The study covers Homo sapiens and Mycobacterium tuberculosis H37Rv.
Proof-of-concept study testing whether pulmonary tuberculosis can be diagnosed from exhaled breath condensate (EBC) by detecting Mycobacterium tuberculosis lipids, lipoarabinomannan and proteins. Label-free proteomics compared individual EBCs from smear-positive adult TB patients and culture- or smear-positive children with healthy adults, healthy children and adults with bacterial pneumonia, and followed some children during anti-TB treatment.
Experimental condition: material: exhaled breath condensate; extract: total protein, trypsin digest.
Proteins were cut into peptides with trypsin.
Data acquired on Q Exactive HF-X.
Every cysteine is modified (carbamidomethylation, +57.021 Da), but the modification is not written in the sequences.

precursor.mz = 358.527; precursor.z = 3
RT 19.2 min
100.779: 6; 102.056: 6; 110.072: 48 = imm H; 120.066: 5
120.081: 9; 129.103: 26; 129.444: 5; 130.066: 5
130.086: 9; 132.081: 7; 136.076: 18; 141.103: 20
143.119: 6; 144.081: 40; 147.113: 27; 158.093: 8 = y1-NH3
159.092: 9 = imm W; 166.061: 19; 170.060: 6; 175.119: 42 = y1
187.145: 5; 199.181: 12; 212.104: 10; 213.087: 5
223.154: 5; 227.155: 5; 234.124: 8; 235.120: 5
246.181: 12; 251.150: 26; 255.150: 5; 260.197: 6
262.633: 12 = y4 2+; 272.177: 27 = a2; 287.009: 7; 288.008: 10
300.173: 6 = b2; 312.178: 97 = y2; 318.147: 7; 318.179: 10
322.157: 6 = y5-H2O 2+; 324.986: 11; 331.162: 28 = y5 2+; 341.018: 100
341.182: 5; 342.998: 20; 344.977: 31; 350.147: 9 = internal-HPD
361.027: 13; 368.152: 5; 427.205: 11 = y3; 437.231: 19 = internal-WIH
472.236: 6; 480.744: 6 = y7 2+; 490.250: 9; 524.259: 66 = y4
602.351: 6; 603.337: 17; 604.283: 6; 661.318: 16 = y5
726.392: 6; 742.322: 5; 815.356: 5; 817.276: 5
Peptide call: IWIHPDHR
How sure: 0.99
Modifications: none; Bonds covered: 7 of 7